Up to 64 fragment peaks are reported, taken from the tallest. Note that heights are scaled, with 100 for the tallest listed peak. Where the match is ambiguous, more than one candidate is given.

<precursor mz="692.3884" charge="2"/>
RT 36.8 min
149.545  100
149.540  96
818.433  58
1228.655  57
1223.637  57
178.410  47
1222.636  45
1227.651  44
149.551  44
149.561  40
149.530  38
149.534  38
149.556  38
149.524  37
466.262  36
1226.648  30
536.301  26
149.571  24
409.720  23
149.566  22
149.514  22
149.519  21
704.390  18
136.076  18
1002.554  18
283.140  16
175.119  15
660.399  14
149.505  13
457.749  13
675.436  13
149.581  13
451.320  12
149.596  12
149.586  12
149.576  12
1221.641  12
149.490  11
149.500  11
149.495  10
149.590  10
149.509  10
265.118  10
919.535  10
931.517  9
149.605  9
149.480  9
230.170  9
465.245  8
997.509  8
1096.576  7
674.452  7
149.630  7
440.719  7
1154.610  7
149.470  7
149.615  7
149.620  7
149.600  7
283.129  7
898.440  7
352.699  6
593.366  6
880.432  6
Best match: [TMTpro]-C[Carbamidomethyl]FAQSVVLR (highly likely, 90%)
Mods: a TMTpro tag on the N-terminus and carbamidomethylation on C1; Elemental formula: C55[13C]7H103N15[15N]2O16S; Precursor mass error: -3.1 ppm; Share of listed intensity explained: 5%; Backbone bonds with an ion: 5 of 8; From protein: Protein misato homolog 1 (MSTO1, Q9BUK6); Position in protein: 411-419; Order taken from the database: F2-S5
Annotated peaks: [(175.12, "y1"), (465.25, "b1"), (880.43, "b5-H2O"), (898.44, "b5"), (919.54, "y8"), (997.51, "b6"), (1096.58, "b7")]

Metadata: The sample analysed here came from Homo sapiens. Sample conditions: strain: HCT116; material: cell lysate; extract: soluble fraction after 48-58 °C heat gradient; multiplexed treatments: water control, O-acetyl-ADP-ribose, ADP-ribose, nicotinamide, NAD, AMP (1 mM each). The enzyme used for digestion was trypsin. The fragmentation method was HCD, and the measurements were made on Orbitrap Fusion Lumos.